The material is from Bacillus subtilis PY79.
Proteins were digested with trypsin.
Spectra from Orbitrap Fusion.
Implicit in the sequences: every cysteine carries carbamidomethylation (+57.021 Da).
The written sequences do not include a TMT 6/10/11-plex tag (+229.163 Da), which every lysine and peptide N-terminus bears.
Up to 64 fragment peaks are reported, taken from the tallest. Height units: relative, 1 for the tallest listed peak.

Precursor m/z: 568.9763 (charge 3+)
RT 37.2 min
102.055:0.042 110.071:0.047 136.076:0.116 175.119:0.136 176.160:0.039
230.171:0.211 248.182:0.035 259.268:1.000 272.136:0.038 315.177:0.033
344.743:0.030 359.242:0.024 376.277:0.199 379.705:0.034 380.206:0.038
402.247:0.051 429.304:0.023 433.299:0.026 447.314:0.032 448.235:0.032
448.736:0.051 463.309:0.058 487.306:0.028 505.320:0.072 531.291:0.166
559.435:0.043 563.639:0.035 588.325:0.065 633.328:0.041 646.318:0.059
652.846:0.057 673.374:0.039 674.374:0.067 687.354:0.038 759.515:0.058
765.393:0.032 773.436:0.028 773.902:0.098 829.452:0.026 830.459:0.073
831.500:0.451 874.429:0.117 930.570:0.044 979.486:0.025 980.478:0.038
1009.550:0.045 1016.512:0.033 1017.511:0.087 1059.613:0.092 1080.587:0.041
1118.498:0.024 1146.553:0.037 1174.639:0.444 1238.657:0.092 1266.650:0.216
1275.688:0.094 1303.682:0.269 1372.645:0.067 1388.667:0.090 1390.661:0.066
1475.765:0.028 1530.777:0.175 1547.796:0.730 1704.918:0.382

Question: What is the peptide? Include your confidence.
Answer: KEDVEDELNR (99%)

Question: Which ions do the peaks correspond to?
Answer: [(175.119, "y1"), (402.247, "y3"), (531.291, "y4"), (646.318, "y5"), (874.429, "y7"), (1118.498, "y9"), (831.500, "b3"), (930.570, "b4"), (1059.613, "b5"), (1174.639, "b6"), (1303.682, "b7"), (272.136, "y2-NH3"), (559.435, "a1"), (1275.688, "a7"), (1704.918, "precursor"), (102.055, "Imm-E"), (230.171, "tag ion")]

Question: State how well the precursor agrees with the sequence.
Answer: Theoretical m/z 568.9771; mass error -1.5 ppm.

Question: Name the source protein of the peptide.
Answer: RsbT co-antagonist protein RsbRD (rsbRD, P54504), residues 60 to 69.

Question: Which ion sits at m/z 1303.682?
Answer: m/z 1303.682 represents b7, namely the first 7 residues (KEDVEDE), charge 1+.

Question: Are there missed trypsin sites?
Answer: Yes, 1; the enzyme did not cut after K1.